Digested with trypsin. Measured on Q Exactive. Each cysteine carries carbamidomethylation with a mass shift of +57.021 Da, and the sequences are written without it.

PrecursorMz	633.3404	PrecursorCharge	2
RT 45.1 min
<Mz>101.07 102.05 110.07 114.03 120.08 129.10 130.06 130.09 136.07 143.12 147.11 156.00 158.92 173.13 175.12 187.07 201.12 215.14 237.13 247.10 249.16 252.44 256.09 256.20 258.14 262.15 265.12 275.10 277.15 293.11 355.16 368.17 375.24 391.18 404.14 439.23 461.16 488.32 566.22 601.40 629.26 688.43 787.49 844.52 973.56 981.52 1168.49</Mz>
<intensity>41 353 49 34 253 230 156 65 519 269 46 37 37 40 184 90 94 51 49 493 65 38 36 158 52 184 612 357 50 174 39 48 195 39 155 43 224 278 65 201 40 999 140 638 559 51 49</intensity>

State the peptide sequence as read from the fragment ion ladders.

The precursor ion (m/z 633.3404, charge 2+) has a neutral mass of 1264.666 Da.

The y-ion series, read from the C-terminus, with a start of 19.018 (water plus a proton):
y1 175.12: +156.10 = R
y2 262.15: +87.03 = S
y3 375.24: +113.09 = L/I
y4 488.32: +113.08 = L/I
y5 601.40: +113.08 = L/I
y6 688.43: +87.03 = S
y7 787.49: +99.06 = V
y8 844.52: +57.03 = G
y9 973.56: +129.04 = E
Final y -> MH+: 292.11 = possibly E + Y (order not shown)

Partial sequence: [292.11 Da]EGVSLLLSR. Leu and Ile weigh the same, so both are written L.

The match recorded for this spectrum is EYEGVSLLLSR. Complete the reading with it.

292.11: EY, 292.106 by calculation
The peptide's calculated mass is 1264.666 Da.

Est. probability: 99%
Peaks accounted for: 102.05 a1 | 136.07 imm. Y | 173.13 internal SL-CO | 175.12 y1 | 187.07 internal EG | 201.12 internal SL | 262.15 y2 | 265.12 a2 | 275.10 b2-H2O | 293.11 b2 | 375.24 y3 | 404.14 b3-H2O | 461.16 b4-H2O | 488.32 y4 | 601.40 y5 | 688.43 y6 | 787.49 y7 | 844.52 y8 | 973.56 y9